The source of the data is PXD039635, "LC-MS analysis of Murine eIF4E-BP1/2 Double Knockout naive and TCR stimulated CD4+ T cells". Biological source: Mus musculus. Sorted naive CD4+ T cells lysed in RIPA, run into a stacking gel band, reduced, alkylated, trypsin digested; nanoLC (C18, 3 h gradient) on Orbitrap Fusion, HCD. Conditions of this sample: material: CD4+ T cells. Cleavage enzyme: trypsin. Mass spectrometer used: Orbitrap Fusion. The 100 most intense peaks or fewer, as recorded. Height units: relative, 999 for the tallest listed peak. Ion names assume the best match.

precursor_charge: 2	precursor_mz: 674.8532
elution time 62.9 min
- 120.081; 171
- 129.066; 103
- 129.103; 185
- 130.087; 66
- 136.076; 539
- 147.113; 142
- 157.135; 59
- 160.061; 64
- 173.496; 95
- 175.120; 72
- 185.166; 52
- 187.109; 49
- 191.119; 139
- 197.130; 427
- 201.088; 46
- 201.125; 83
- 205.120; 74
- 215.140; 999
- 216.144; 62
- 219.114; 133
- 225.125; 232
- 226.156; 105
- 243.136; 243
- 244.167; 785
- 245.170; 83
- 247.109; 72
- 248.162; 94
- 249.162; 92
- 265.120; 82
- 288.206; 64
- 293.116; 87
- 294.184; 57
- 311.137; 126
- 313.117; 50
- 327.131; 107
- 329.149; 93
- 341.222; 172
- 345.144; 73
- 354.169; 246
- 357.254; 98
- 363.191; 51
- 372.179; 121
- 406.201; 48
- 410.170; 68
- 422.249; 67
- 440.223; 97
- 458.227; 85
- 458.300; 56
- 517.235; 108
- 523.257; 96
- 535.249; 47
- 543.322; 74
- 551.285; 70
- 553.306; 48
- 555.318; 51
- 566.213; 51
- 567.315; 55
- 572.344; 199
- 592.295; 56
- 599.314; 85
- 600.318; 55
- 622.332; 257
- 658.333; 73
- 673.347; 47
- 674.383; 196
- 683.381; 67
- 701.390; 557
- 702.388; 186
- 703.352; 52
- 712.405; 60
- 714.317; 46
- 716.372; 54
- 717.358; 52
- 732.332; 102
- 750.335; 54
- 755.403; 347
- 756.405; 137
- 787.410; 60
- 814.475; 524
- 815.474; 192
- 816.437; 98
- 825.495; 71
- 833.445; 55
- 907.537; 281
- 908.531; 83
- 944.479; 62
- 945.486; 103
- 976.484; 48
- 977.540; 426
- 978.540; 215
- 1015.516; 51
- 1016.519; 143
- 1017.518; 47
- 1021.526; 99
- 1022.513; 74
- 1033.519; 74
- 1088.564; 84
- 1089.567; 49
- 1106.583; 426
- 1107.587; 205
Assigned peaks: 147.11 (y1), 244.17 (y2), 357.25 (y3), 458.30 (y4), 572.34 (y5), 701.39 (y6), 814.48 (y7), 977.54 (y8), 1106.58 (y9), 243.14 (b2), 372.18 (b3), 535.25 (b4), 129.10 (y1-18), 130.09 (y1-17), 226.16 (y2-18), 555.32 (y5-17), 683.38 (y6-18), 1088.56 (y9-18), 225.13 (b2-18), 354.17 (b3-18), 517.24 (b4-18), 215.14 (a2), 265.12 (int. EY-28), 293.12 (int. EY), 327.13 (int. ENT-18), 345.14 (int. ENT), 406.20 (int. IEY), 458.23 (int. LENT), 136.08 (Y immonium), 216.14 (a2 iso1), 245.17 (y2 iso1), 702.39 (y6 iso1), 815.47 (y7 iso1), 978.54 (y8 iso1), 1089.57 (y9-18 iso1), 1107.59 (y9 iso1)
Top candidate: EIEYLENTLPK (very high)
Matched intensity: 56%
Protein match: L-selectin (Sell, P18337)
Species: Mus musculus
Residues whose order the peaks leave open: E1-I2